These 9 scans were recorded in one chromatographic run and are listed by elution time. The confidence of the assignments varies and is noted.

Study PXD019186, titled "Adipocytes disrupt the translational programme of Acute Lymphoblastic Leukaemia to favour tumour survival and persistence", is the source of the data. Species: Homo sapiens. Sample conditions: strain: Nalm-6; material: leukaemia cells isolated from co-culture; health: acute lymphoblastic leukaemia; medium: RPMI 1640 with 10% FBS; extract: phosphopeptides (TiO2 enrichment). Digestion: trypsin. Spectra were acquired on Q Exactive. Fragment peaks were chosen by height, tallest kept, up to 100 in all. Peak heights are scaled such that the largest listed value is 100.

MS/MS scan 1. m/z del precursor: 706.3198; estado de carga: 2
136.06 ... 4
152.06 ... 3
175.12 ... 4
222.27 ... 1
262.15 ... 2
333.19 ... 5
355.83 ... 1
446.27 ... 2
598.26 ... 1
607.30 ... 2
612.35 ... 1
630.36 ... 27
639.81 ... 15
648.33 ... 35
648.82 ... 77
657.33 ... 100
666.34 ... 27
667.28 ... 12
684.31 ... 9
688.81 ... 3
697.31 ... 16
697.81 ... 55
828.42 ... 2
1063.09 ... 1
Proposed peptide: QGSGRES[Phospho]PSLASR (firm, 98%)
Theoretical neutral mass: 1410.6253 Da
Explained intensity: 55%
Organism: Homo sapiens
Precursor neutral mass: 1410.625 Da
Assigned peaks: y_1 = 175.12; y_2 = 262.15; y_3 = 333.19; y_4 = 446.27; y_6 = 630.36; y_6-H2O = 612.35; y_8-H3PO4 = 828.42; b_6-NH3 = 598.26; b_7-H3PO4 = 684.31; precursor-H3PO4++ = 657.33; precursor-H2O++ = 697.31; precursor-NH3++ = 697.81

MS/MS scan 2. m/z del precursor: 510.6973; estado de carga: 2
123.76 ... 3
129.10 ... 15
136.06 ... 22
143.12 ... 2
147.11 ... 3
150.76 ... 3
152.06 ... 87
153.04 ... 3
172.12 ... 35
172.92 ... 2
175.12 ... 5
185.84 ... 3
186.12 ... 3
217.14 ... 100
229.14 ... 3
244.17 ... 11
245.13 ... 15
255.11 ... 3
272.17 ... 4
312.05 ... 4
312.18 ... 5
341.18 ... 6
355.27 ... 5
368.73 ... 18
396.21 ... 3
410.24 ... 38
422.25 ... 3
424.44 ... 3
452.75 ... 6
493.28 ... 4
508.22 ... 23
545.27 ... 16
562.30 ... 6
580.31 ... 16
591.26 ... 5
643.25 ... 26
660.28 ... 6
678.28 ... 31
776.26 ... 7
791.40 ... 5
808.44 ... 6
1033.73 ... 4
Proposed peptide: MIST[Phospho]PS[Phospho]PK (fair, 80%); alternatively MIS[Phospho]TPS[Phospho]PK (speculative, 20%)
Positional isomers that this scan does not fully resolve.
Organism: Homo sapiens
Precursor neutral mass: 1019.380 Da
Assigned peaks (top candidate): y_1 = 147.11; y_2 = 244.17; y_4 = 508.22; y_6 = 776.26; b_2 = 245.13; y_1-H2O = 129.10; y_4-H3PO4 = 410.24; y_5-H3PO4 = 591.26; y_6-H3PO4 = 678.28; a_2 = 217.14

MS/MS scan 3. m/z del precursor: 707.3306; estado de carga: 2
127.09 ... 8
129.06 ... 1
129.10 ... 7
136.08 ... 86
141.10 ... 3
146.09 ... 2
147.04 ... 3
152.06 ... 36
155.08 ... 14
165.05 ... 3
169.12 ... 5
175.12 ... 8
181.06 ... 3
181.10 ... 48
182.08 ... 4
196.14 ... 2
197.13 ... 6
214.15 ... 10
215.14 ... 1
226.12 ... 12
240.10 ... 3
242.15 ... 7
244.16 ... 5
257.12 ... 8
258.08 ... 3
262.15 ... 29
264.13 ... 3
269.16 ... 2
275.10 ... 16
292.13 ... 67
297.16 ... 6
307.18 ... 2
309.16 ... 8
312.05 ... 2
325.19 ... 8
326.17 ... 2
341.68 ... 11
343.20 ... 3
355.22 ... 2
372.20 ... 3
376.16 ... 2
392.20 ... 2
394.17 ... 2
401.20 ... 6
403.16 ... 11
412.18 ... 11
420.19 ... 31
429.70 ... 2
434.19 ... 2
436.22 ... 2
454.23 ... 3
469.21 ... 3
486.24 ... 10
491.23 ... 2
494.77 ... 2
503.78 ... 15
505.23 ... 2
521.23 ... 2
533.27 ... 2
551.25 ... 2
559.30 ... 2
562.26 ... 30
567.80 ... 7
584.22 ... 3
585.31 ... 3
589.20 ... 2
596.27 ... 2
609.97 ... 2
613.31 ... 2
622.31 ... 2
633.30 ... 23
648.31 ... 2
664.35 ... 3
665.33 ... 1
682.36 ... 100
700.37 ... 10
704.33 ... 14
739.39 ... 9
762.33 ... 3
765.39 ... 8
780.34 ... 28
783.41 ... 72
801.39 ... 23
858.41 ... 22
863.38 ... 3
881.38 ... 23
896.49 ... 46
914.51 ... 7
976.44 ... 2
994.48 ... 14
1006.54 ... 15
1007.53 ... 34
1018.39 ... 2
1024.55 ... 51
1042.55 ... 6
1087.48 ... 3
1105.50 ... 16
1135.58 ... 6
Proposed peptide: YQQITPVNQS[Phospho]R (firm, 99%)
Theoretical neutral mass: 1412.6449 Da
Explained intensity: 56%
Organism: Homo sapiens
Precursor neutral mass: 1412.647 Da
Assigned peaks: y_1 = 175.12; y_4 = 584.22; y_6 = 780.34; y_7 = 881.38; y_8 = 994.48; b_2 = 292.13; b_3 = 420.19; b_4 = 533.27; y_3-H3PO4 = 372.20; y_4-H3PO4 = 486.24; y_5-H3PO4 = 585.31; y_6-H3PO4 = 682.36; y_6-H2O = 762.33; y_6-H3PO4++ = 341.68; y_7-H3PO4 = 783.41; y_7-H2O = 863.38; y_8-H3PO4 = 896.49; y_9-H3PO4 = 1024.55; y_9-NH3 = 1105.50; b_2-NH3 = 275.10; b_3-NH3 = 403.16; a_2 = 264.13; internal PV = 197.13; internal QI-CO = 214.15; internal QI = 242.15; internal QQ = 257.12; internal QIT-H2O = 325.19; internal QIT = 343.20; imm Y = 136.08

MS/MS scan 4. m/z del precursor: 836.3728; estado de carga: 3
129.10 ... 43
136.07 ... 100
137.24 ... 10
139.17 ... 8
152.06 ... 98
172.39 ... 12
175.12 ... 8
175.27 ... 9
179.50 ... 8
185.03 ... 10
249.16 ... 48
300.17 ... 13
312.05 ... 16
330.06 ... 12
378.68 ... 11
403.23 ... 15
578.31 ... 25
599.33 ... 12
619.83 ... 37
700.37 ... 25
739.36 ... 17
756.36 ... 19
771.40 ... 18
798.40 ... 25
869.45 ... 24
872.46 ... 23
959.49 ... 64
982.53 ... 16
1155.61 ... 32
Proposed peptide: YIKENS[Phospho]PC[Carbamidomethyl]VT[Phospho]PVSTATHSLSR (fair, 75%); alternatively Y[Phospho]IKENSPC[Carbamidomethyl]VT[Phospho]PVSTATHSLSR (speculative, 10%); alternatively none of these (speculative, 15%)
Positional isomers that this scan does not fully resolve.
Organism: Homo sapiens
Precursor neutral mass: 2506.097 Da
Assigned peaks (top candidate): y_1 = 175.12; y_5 = 599.33; y_5++ = 300.17; y_6 = 700.37; y_7 = 771.40; y_8 = 872.46; y_9 = 959.49; y_11 = 1155.61; y_11++ = 578.31; y_12-H3PO4++ = 619.83; a_2 = 249.16

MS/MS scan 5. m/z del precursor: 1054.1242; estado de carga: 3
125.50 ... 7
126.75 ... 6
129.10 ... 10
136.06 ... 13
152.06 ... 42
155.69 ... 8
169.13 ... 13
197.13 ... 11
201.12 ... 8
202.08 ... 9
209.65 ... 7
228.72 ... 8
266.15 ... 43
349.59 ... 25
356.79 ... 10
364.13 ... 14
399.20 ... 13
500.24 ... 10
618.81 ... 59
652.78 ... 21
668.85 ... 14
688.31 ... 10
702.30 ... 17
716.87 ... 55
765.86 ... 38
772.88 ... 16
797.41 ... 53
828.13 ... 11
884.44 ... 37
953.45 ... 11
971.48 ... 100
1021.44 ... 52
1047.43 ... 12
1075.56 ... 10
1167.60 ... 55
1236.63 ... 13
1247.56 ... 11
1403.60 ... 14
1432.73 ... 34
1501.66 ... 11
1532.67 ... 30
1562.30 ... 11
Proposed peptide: SLGYHGSSYS[Phospho]PEGVEPVS[Phospho]PVSSPSLTHDK (tentative, 50%); alternatively SLGYHGS[Phospho]SYSPEGVEPVS[Phospho]PVSSPSLTHDK (speculative, 15%); alternatively SLGYHGSS[Phospho]YSPEGVEPVS[Phospho]PVSSPSLTHDK (speculative, 10%); alternatively S[Phospho]LGYHGSSYSPEGVEPVS[Phospho]PVSSPSLTHDK (speculative, 10%)
Positional isomers that this scan does not fully resolve.
Organism: Homo sapiens
Precursor neutral mass: 3159.351 Da
Assigned peaks (top candidate): y_3 = 399.20; y_4 = 500.24; y_7 = 797.41; y_8 = 884.44; y_9 = 971.48; y_11 = 1167.60; y_14++ = 765.86; b_2 = 201.12; y_1-H2O = 129.10; y_12-H3PO4++ = 618.81; y_14-H3PO4 = 1432.73; y_14-H3PO4++ = 716.87; b_10-H3PO4 = 1021.44; b_13-H3PO4++ = 652.78; b_15-H3PO4 = 1532.67; internal PV-CO = 169.13; internal PV = 197.13; internal PVS[Phospho] = 364.13

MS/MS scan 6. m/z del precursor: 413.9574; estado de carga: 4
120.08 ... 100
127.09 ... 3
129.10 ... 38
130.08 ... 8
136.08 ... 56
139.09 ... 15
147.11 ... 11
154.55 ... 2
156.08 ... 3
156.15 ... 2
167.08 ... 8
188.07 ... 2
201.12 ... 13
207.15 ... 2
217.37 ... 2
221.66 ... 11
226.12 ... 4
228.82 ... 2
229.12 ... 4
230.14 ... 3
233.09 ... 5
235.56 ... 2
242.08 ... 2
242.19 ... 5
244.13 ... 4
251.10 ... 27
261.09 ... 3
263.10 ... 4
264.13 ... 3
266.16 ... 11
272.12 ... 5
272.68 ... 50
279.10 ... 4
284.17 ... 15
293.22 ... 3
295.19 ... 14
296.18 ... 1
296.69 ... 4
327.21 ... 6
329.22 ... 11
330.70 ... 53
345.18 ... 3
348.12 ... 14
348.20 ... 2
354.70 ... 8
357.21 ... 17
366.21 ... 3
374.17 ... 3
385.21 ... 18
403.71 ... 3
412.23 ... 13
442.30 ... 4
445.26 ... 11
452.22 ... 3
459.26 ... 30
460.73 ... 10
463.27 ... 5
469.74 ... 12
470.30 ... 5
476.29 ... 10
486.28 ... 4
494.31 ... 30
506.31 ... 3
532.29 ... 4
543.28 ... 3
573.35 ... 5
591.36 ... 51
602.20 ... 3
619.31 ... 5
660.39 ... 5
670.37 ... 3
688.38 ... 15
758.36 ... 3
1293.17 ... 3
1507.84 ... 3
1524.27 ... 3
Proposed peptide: LKDLFDYS[Phospho]PPLHK (firm, 99%)
Theoretical neutral mass: 1651.8011 Da
Explained intensity: 62%
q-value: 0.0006
Organism: Homo sapiens
Precursor neutral mass: 1651.800 Da
Assigned peaks: y_1 = 147.11; y_2 = 284.17; y_4 = 494.31; y_5 = 591.36; y_6 = 758.36; b_2 = 242.19; b_3 = 357.21; b_4 = 470.30; y_1-H2O = 129.10; y_1-NH3 = 130.08; y_2-H2O = 266.16; y_6-H3PO4 = 660.39; y_6-H3PO4++ = 330.70; y_7-H3PO4++ = 412.23; y_8-H3PO4++ = 469.74; y_9-H3PO4++ = 543.28; a_3 = 329.22; a_4 = 442.30; internal DL-CO = 201.12; internal DL = 229.12; internal KD = 244.13; internal DY-CO = 251.10; internal FD = 263.10; internal DY = 279.10; internal PLH = 348.20; internal PPLH = 445.26; imm F = 120.08; imm Y = 136.08

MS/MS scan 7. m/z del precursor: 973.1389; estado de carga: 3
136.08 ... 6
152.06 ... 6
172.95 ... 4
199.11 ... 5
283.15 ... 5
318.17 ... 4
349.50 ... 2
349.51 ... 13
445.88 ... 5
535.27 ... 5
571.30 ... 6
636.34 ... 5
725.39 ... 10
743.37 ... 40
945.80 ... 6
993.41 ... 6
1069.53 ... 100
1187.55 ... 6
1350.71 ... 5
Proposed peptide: TAPTSTIAPGVVM[Oxidation]ASS[Phospho]PALPTQPAEEAAR (speculative, 25%); alternatively TAPTS[Phospho]TIAPGVVM[Oxidation]ASSPALPTQPAEEAAR (speculative, 10%); alternatively TAPTST[Phospho]IAPGVVM[Oxidation]ASSPALPTQPAEEAAR (speculative, 5%); alternatively TAPT[Phospho]STIAPGVVM[Oxidation]ASSPALPTQPAEEAAR (speculative, 5%); alternatively none of these (tentative, 55%)
Positional isomers that this scan does not fully resolve.
Precursor neutral mass: 2916.395 Da
Assigned peaks (top candidate): y_7 = 743.37; y_10 = 1069.53; y_10++ = 535.27; y_13 = 1350.71; b_8-H2O = 725.39; internal PT = 199.11

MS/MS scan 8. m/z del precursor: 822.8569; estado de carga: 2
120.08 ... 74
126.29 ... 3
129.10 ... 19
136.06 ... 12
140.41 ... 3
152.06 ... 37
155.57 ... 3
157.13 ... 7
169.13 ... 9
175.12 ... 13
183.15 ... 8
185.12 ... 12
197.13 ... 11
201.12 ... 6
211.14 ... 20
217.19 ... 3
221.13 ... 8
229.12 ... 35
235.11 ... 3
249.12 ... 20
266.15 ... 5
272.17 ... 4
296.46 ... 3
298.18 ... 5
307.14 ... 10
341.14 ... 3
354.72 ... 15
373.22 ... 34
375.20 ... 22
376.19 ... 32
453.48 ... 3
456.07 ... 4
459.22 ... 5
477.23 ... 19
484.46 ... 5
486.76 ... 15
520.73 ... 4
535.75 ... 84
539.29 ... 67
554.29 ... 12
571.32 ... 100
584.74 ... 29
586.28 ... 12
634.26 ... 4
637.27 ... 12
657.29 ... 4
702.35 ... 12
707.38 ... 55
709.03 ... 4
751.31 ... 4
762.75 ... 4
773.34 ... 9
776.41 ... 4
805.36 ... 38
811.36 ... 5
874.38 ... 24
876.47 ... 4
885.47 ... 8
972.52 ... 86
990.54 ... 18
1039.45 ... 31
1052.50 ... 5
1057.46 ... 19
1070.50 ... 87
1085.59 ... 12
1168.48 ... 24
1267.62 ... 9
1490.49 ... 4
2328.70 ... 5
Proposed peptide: IDFTPVS[Phospho]PAPS[Phospho]PTR (firm, 98%)
Theoretical neutral mass: 1643.6998 Da
Explained intensity: 55%
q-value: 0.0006
Organism: Homo sapiens
Precursor neutral mass: 1643.699 Da
Assigned peaks: y_1 = 175.12; y_3 = 373.22; y_5 = 637.27; y_7 = 805.36; y_10 = 1168.48; y_10++ = 584.74; b_2 = 229.12; b_3 = 376.19; b_4 = 477.23; y_5-H3PO4 = 539.29; y_7-H3PO4 = 707.38; y_8-H3PO4 = 874.38; y_10-H3PO4 = 1070.50; y_10-H3PO4++ = 535.75; y_11-H3PO4++ = 586.28; b_4-H2O = 459.22; a_2 = 201.12; internal PV-CO = 169.13; internal PV = 197.13; internal FT-CO = 221.13; internal FT = 249.12; internal PAP = 266.15; internal TPV = 298.18; imm F = 120.08

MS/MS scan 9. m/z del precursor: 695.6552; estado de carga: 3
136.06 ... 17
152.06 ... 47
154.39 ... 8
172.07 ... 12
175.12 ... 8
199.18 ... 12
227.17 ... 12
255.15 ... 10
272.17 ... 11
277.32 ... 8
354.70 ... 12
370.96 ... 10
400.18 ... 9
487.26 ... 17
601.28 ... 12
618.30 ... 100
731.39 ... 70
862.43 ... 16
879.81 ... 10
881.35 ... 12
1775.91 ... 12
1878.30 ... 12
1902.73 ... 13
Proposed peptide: LLSNSQT[Phospho]LGNDMLMNTPR (speculative, 35%); alternatively LLS[Phospho]NSQTLGNDMLMNTPR (speculative, 30%); alternatively LLSNS[Phospho]QTLGNDMLMNTPR (speculative, 25%)
Positional isomers that this scan does not fully resolve.
Organism: Homo sapiens
Precursor neutral mass: 2083.944 Da
Assigned peaks (top candidate): y_1 = 175.12; y_2 = 272.17; y_4 = 487.26; y_5 = 618.30; y_6 = 731.39; y_7 = 862.43; b_2 = 227.17; y_2-NH3 = 255.15; y_5-NH3 = 601.28; a_2 = 199.18; internal GN = 172.07; internal LGND = 400.18